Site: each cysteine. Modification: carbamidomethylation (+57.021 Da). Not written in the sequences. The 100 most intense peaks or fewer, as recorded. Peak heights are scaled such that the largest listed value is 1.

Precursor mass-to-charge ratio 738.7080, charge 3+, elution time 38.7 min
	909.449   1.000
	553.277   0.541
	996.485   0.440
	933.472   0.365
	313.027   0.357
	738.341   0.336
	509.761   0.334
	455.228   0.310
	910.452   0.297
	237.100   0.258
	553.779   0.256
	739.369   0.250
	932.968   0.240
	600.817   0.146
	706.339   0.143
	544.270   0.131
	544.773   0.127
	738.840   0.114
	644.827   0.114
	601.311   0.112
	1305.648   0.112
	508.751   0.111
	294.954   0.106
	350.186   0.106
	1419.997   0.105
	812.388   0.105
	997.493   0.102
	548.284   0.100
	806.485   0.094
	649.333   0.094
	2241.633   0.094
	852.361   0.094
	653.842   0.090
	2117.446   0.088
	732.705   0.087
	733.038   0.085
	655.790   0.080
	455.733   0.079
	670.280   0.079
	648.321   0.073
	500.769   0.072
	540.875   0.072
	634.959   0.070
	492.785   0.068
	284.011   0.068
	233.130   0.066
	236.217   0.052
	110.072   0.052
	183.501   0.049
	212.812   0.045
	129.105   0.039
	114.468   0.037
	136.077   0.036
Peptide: [Acetyl]-GHLSRPEAQSLSPYTTSANR
Estimated probability: 0.90
Other possibilities: none
Modified residues: acetylation on the N-terminus | Chemical formula: C93H148N30O33 | Precursor error: +8.9 ppm | Share of listed intensity explained: 64% | Backbone bonds with an ion: 8 of 19 | Protein: Metastasis-associated protein MTA2 (MTA2, O94776) | Organism: Homo sapiens | Neutral mass: 2213.102 Da | Residues the ladder does not order: G1-H2, S4-Q9, P13-Y14, T16-R20
Fragment annotation:
y5	548.284
y6	649.333
y8	909.449
y8^2	455.228
y9	996.485
y17^2	932.968
b2	237.100
b3	350.186
b9^2	509.761
b10^2	553.277
b10-H2O^2	544.270
b11-H2O^2	600.817
b11-NH3^2	601.311
b12-NH3^2	644.827
precursor-H2O^3	732.705
immonium H	110.072
immonium Y	136.077
y8^2 M+1	455.733
b10-H2O^2 M+1	544.773
b10^2 M+1	553.779
precursor-H2O^3 M+1	733.038
y8 M+1	910.452
y17^2 M+1	933.472
y9 M+1	997.493

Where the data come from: Taxonomy: Homo sapiens. Digestion protease: trypsin. Fragmented using HCD.